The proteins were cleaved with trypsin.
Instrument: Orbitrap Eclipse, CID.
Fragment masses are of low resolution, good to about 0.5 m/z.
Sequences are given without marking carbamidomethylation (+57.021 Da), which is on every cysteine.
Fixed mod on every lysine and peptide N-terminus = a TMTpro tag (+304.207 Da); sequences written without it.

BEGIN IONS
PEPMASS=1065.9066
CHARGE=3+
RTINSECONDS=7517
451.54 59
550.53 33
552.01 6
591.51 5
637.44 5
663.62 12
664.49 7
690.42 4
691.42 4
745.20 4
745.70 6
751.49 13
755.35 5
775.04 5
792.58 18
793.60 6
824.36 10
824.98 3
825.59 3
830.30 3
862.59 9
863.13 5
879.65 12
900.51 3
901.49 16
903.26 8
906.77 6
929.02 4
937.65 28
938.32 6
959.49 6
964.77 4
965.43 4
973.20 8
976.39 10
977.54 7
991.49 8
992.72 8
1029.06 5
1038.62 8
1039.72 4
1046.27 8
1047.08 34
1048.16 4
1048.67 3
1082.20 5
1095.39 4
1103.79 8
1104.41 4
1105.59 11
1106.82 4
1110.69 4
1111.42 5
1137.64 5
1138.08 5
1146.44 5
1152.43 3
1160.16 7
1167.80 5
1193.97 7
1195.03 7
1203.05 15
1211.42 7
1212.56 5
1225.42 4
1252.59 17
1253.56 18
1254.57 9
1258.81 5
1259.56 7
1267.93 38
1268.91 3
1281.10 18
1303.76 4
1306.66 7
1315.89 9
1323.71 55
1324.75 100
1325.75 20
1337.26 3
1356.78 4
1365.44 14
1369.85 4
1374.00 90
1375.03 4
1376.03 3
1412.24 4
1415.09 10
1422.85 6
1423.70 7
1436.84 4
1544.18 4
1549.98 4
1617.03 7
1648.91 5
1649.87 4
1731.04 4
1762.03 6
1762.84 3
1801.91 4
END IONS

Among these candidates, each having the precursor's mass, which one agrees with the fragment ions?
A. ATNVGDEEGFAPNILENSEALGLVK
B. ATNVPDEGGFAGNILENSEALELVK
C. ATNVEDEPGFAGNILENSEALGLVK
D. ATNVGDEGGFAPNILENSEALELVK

D, which is ATNVGDEGGFAPNILENSEALELVK. b and y ions matched: 13 for A, 11 for B, 7 for C and 19 for D.

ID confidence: 0.99
Peaks accounted for:
- y1, 451.54
- y2, 550.53
- y3, 663.62
- y4, 792.58
- y19(2+), 1167.80
- y20(2+), 1225.42
- y21(2+), 1253.56
- b3, 591.51
- b4, 690.42
- b6, 862.59
- b7, 991.49
- b8, 1048.67
- b10, 1252.59
- b14(2+), 824.36
- b19(2+), 1110.69
- b21(2+), 1203.05
- y13-H2O(2+), 879.65
- b9 or y7, 1105.59
- b11 or b23(2+), 1323.71
- y4 M+1, 793.60